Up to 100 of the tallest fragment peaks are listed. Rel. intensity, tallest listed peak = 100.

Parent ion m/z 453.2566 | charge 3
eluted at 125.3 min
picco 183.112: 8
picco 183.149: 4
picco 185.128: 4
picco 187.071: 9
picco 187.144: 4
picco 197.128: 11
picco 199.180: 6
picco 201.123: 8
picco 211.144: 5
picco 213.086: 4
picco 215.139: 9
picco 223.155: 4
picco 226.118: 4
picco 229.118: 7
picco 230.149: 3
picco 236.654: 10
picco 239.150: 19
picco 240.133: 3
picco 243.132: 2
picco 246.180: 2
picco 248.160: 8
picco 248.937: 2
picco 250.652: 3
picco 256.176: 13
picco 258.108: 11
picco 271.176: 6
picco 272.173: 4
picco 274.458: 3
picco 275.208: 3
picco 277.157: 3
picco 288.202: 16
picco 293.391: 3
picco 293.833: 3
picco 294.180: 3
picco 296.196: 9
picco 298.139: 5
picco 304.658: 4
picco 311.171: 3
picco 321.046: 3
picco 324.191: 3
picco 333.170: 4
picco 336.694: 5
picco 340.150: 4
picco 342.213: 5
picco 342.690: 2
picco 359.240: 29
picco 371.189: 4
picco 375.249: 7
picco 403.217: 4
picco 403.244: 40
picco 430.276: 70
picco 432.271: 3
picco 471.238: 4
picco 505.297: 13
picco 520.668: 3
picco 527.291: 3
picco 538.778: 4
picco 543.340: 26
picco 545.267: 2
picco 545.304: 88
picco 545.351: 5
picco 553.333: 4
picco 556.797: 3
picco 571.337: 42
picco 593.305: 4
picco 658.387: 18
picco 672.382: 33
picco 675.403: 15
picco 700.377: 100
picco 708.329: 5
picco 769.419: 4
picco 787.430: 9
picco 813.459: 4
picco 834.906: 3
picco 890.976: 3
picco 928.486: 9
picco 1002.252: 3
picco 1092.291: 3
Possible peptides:
1. VRFPAELDAAIR, probability 0.99
Molecular formula: C61H100N18O17 | Error: -2.5 ppm | Explained intensity: 74% | Cleavages seen: 9 of 11 | From protein: Ferrous iron transport protein B (feoB-1, Q8KBP3) | Protein positions: 192-203 | Order not fixed by the main ion series: V1-R2, I11-R12
Explained peaks: 185.128 internal AI; 187.071 internal DA; 201.123 internal LD-CO; 215.139 internal EL-CO; 229.118 internal LD; 239.150 b2-NH3+; 243.132 internal EL; 250.652 b4++; 256.176 b2+; 258.108 internal DAA; 271.176 y2-NH3+; 288.202 y2+; 298.139 internal PAE; 342.213 y3-NH3+; 359.240 y3+; 371.189 internal LDAA; 375.249 a3+; 403.244 b3+; 430.276 y4+; 527.291 y5-H2O+; 543.340 a5+; 545.304 y5+; 571.337 b5+; 658.387 y6+; 672.382 a6+; 700.377 b6+; 769.419 y7-H2O+; 787.430 y7+; 813.459 b7+; 928.486 b8+

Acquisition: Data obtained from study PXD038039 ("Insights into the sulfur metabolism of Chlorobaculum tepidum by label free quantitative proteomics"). Source organism: Chlorobaculum tepidum TLS. Sample details: material: whole cell lysate; time: 20 hours post incubation. The proteins had been digested by trypsin. Acquired with HCD fragmentation.